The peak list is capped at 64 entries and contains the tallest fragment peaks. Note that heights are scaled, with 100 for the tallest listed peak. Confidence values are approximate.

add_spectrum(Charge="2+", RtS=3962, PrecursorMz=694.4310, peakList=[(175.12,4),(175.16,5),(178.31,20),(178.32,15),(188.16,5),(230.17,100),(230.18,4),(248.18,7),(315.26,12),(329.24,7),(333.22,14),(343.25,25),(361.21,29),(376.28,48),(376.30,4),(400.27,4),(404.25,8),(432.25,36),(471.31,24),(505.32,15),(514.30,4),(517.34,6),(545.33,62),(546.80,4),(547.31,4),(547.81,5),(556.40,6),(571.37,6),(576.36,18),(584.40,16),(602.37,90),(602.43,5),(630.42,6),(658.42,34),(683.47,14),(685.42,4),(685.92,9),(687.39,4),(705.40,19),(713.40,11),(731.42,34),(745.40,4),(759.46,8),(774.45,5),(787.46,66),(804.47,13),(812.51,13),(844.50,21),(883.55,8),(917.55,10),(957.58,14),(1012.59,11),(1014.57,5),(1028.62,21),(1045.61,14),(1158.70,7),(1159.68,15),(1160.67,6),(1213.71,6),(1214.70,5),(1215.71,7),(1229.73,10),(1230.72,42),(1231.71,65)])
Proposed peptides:
1) (+229.16)-LQLVEAEK(+229.16): 99%
Modified residues: a TMT 6/10/11-plex tag on the N-terminus and a TMT 6/10/11-plex tag on K8
Precursor mass error: -1.0 ppm
Bond coverage: 7 of 7
Residues whose order the peaks leave open: none
Ions assigned: 230.17 -> cleaved tag | 315.26 -> a1 | 343.25 -> b1 | 376.28 -> y1 | 471.31 -> b2 | 505.32 -> y2 | 514.30 -> y7-H2O 2+ | 556.40 -> a3 | 576.36 -> y3 | 584.40 -> b3 | 683.47 -> b4 | 685.42 -> p-H2O 2+ | 685.92 -> p-NH3 2+ | 687.39 -> y4-H2O | 705.40 -> y4 | 804.47 -> y5 | 812.51 -> b5 | 883.55 -> b6 | 917.55 -> y6 | 1012.59 -> b7 | 1045.61 -> y7
Probable co-eluting peptide: (+229.16)-MALIEPEK(+229.16) [z=2] - 432.25 -> b2 | 545.33 -> b3 | 602.37 -> y3 | 658.42 -> b4 | 731.42 -> y4 | 787.46 -> b5 | 844.50 -> y5 | 957.58 -> y6 | 1028.62 -> y7

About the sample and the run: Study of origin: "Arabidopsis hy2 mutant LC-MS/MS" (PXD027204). Organism: Arabidopsis thaliana. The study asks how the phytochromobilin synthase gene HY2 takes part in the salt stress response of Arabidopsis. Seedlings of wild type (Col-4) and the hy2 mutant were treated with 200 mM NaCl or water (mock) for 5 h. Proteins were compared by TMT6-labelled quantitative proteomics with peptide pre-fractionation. Sample conditions: strain: Col-4; material: seedlings; genotype: wild type; medium: half-strength Murashige and Skoog, 1% sucrose, agar; fraction: 5. The digest was prepared with trypsin. Instrument and fragmentation method: Orbitrap Fusion Lumos, HCD.